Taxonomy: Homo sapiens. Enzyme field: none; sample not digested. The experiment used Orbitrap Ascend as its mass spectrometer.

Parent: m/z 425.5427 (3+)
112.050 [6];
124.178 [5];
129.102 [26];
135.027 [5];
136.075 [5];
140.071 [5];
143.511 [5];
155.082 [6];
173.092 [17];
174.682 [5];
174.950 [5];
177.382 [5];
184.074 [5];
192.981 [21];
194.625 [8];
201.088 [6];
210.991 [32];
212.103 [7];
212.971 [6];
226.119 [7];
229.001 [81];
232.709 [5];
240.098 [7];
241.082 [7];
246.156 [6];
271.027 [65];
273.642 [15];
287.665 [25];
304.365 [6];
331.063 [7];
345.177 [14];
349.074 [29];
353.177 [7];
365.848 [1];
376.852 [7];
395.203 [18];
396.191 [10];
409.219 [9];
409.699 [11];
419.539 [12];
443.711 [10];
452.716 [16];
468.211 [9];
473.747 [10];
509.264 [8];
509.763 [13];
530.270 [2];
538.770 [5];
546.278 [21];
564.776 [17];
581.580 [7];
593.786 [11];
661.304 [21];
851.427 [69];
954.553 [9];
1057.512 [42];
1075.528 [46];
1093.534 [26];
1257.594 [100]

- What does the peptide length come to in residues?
  10 residues.

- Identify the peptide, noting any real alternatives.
  QELDKDHARY
Posterior probability: 99%

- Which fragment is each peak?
  b9-H2O+ at 1075.53, b9+ at 1093.53, y5+ at 661.30, y4+ at 546.28, y6++ at 395.20, y9-H2O++ at 564.78, y7++ at 452.72, y4++ at 273.64, parent-H2O+++ at 419.54, y7-H2O++ at 443.71, y3+ at 409.22, b4-H2O+ at 468.21, y8++ at 509.26, b2-H2O+ at 240.10, b2-NH3+ at 241.08, imm Y at 136.08

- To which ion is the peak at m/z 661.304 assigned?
  m/z 661.304 is y5+: the last 5 residues (DHARY), charge 1+.

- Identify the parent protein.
  3-galactosyl-N-acetylglucosaminide 4-alpha-L-fucosyltransferase FUT3 (FUT3, P21217), residues 307 to 316; the same sequence is also encoded elsewhere (other genes: 2).

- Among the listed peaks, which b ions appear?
  b9.

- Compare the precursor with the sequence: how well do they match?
  Calculated m/z 425.5423 implies an error of +0.9 ppm.